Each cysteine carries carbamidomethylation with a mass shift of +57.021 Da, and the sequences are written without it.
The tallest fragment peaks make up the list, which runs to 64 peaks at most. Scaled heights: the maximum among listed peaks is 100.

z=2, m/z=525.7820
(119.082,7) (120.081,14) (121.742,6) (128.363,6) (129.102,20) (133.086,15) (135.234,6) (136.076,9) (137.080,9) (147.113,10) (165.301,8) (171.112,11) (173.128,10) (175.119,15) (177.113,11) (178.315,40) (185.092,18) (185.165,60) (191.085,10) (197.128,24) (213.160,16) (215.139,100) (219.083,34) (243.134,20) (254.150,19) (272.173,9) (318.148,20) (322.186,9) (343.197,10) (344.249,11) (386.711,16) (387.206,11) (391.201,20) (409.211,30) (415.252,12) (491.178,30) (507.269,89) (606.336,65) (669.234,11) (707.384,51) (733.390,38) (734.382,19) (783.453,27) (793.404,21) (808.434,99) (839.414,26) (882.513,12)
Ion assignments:
175.119 → y(1)
322.186 → y(2)
507.269 → y(4)
606.336 → y(5)
707.384 → y(6)
808.434 → y(7)
243.134 → b(2)
215.139 → a(2)
120.081 → Imm-F
Candidate: ELTTVNAFR
Estimated confidence: 0.99
Chemical formula: C46H75N13O15; Precursor error: -1.1 ppm; Bond coverage: 6 of 8; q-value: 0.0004; Measured neutral mass: 1049.549 Da; Residues whose order the peaks leave open: E1-L2, N6-A7

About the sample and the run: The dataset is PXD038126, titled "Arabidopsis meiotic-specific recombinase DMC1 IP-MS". Taxon: Arabidopsis thaliana. The study searched for regulators of the meiotic recombinase DMC1 stability in Arabidopsis by anti-FLAG immunoprecipitation-mass spectrometry of DMC1-FLAG transgenic plants, with empty-vector (FLAG) plants used to remove background interactors. Candidate interactors were analysed for GO enrichment and DMC1 ubiquitination sites were mapped. Sample conditions: treatment: anti-FLAG immunoprecipitation. enzyme=trypsin. The fragmentation method was HCD, and the measurements were made on Orbitrap Fusion Lumos.